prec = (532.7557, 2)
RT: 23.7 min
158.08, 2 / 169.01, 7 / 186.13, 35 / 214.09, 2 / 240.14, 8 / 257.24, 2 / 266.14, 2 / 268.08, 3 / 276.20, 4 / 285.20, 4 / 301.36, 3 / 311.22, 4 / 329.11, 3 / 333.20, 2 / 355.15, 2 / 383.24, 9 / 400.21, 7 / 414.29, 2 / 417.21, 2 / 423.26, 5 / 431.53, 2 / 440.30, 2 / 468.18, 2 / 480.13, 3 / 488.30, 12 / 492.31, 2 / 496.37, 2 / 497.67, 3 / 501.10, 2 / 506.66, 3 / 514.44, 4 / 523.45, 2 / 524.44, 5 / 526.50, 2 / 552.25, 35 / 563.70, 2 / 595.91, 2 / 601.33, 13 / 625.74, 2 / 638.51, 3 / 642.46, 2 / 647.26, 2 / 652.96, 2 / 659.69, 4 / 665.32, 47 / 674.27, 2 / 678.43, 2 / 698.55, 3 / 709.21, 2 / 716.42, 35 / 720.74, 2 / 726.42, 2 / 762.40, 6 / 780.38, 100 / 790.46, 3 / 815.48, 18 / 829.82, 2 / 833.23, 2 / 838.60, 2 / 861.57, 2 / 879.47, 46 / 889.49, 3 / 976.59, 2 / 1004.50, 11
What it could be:
1) ANVDIEM(+15.99)TR	99%
Mods: oxidation on M7
Elemental formula: C42H73N13O17S
Error: +0.0 ppm
Matched intensity: 64%
Neutral mass: 1063.497 Da
Ions assigned:
158.08, 2 [?] / 169.01, 7 [b2-NH3] / 186.13, 35 [b2] / 214.09, 2 [?] / 240.14, 8 [?] / 257.24, 2 [?] / 266.14, 2 [?] / 268.08, 3 [b3-NH3] / 276.20, 4 [y2] / 285.20, 4 [b3] / 301.36, 3 [?] / 311.22, 4 [?] / 329.11, 3 [?] / 333.20, 2 [?] / 355.15, 2 [?] / 383.24, 9 [b4-NH3] / 400.21, 7 [b4] / 414.29, 2 [?] / 417.21, 2 [?] / 423.26, 5 [y3] / 431.53, 2 [?] / 440.30, 2 [?] / 468.18, 2 [?] / 480.13, 3 [?] / 488.30, 12 [y8-H2O²⁺] / 492.31, 2 [?] / 496.37, 2 [?] / 497.67, 3 [?] / 501.10, 2 [?] / 506.66, 3 [?] / 514.44, 4 [?] / 523.45, 2 [?] / 524.44, 5 [?] / 526.50, 2 [?] / 552.25, 35 [y4] / 563.70, 2 [?] / 595.91, 2 [?] / 601.33, 13 [?] / 625.74, 2 [?] / 638.51, 3 [?] / 642.46, 2 [?] / 647.26, 2 [?] / 652.96, 2 [?] / 659.69, 4 [?] / 665.32, 47 [y5] / 674.27, 2 [?] / 678.43, 2 [?] / 698.55, 3 [?] / 709.21, 2 [?] / 716.42, 35 [?] / 720.74, 2 [?] / 726.42, 2 [?] / 762.40, 6 [y6-H2O] / 780.38, 100 [y6] / 790.46, 3 [?] / 815.48, 18 [?] / 829.82, 2 [?] / 833.23, 2 [?] / 838.60, 2 [?] / 861.57, 2 [?] / 879.47, 46 [y7] / 889.49, 3 [?] / 976.59, 2 [?] / 1004.50, 11 [?]

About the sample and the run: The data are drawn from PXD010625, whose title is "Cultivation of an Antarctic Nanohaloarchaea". Recorded for this sample: run type: fraction series; organism: Candidatus Nanohaloarchaeum antarcticus with Halorubrum lacusprofundi (enrichment co-culture); material: cells (whole cell protein extract); extract: SDS-PAGE gel slice, in-gel trypsin digest; fraction: gel slice 95-175 kDa. Proteins were cut into peptides with trypsin. Measured on Orbitrap Fusion Lumos. MS2 resolution: low (0.5 m/z tolerance).